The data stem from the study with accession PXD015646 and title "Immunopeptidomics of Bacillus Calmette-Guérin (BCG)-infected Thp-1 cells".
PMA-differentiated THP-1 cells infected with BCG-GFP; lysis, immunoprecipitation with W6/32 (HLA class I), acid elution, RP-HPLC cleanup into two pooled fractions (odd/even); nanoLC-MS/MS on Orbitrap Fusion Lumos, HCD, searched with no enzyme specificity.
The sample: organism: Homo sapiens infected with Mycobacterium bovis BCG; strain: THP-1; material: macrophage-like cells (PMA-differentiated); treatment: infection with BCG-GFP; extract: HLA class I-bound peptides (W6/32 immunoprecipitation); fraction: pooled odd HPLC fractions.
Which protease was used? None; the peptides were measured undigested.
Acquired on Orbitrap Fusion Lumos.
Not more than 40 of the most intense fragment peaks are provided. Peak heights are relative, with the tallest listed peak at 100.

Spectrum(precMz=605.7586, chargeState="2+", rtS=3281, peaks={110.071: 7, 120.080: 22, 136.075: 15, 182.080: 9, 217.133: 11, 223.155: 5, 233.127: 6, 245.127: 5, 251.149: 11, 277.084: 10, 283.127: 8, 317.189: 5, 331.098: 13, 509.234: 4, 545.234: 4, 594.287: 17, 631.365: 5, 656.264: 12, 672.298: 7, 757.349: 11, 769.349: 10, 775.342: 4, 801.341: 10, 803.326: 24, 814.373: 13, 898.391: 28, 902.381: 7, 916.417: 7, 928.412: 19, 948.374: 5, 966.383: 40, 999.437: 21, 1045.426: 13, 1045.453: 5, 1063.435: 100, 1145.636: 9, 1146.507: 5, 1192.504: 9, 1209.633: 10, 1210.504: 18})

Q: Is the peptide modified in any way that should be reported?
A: Yes - oxidation on M9.

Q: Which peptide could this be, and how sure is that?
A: FPYEEHLEM[Oxidation]
Estimated probability: 0.99
Alternative assignments: none close

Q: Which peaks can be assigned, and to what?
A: y4 at 545.234 | y7 at 966.383 | y8 at 1063.435 | b2 at 245.127 | b6 at 803.326 | b7 at 916.417 | b8 at 1045.453 | y2-H2O at 277.084 | y5-H2O at 656.264 | y7-CH4SO at 902.381 | y7-H2O at 948.374 | y8-CH4SO at 999.437 | y8-H2O at 1045.426 | a2 at 217.133 | a6 at 775.342 | precursor at 1210.504 | int HL-CO at 223.155 | int HL at 251.149 | int EEHL at 509.234 | int PYEEHL at 769.349 | immonium H at 110.071 | immonium F at 120.080 | immonium Y at 136.075